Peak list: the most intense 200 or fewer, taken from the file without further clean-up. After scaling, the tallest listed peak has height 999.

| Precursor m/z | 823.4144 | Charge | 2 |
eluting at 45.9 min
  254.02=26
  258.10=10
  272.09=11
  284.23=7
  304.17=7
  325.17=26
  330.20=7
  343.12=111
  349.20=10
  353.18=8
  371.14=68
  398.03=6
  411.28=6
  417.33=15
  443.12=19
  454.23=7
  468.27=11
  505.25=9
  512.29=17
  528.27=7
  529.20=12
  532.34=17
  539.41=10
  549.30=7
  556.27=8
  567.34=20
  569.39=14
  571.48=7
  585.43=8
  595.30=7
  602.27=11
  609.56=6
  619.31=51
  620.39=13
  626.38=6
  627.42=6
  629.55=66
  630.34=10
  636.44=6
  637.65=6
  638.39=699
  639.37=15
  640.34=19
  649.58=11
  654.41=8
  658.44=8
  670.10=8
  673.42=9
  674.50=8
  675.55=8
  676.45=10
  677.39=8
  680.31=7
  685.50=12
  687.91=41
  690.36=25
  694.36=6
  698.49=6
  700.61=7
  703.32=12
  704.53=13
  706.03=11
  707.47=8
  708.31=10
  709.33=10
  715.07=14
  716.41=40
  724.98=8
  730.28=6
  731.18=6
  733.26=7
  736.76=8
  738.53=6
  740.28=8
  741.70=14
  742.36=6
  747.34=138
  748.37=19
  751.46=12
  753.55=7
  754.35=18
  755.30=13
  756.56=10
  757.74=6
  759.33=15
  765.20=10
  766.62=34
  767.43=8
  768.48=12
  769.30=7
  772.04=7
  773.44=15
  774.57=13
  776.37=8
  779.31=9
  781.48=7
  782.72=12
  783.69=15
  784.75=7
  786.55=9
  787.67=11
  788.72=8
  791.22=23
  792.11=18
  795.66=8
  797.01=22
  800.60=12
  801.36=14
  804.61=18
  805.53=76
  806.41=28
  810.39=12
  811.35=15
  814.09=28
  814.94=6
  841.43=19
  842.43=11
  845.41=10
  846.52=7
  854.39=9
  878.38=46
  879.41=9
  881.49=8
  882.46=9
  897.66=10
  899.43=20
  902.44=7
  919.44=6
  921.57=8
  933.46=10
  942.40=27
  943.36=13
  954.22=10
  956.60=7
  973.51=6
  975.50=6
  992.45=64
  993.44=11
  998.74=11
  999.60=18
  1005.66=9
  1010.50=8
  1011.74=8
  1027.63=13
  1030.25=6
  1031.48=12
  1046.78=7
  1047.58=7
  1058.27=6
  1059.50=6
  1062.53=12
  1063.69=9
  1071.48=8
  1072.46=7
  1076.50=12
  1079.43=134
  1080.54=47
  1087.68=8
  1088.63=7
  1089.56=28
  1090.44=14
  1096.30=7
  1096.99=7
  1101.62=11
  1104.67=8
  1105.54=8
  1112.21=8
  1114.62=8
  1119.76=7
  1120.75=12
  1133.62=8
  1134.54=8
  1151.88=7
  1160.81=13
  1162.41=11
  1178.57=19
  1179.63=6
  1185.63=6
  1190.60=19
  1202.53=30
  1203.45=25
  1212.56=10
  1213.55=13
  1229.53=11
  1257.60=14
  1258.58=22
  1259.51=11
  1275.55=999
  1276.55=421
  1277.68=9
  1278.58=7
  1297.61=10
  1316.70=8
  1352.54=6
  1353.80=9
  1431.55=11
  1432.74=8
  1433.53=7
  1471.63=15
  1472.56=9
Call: LTGVPVSNMGASDIER, 0.99
PTMs: none
Chemical formula: C68H116N20O25S
Theoretical neutral mass: 1644.8141 Da
Intensity explained: 60%
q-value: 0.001
Neutral mass: 1644.814 Da
Stretches of unproven order: L1-T2, P5-V6, S12-R16
Fragment assignments: 254.02 is b3-18, 343.12 is a4, 371.14 is b4, 567.34 is b6, 619.31 is y5, 620.39 is y5 isotope, 638.39 is y12(2+), 687.91 is y13(2+), 690.36 is y6, 716.41 is y14(2+), 747.34 is y7, 748.37 is y7 isotope, 878.38 is y8, 879.41 is y8 isotope, 899.43 is b9, 992.45 is y9, 993.44 is y9 isotope, 1079.43 is y10, 1080.54 is y10 isotope, 1258.58 is y12-17, 1259.51 is y12-17 isotope, 1275.55 is y12, 1276.55 is y12 isotope

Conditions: The sample was digested using trypsin. The instrument in this experiment was LTQ Orbitrap Velos; ions were fragmented by CID. Expect fragment mass errors of up to 0.5 m/z.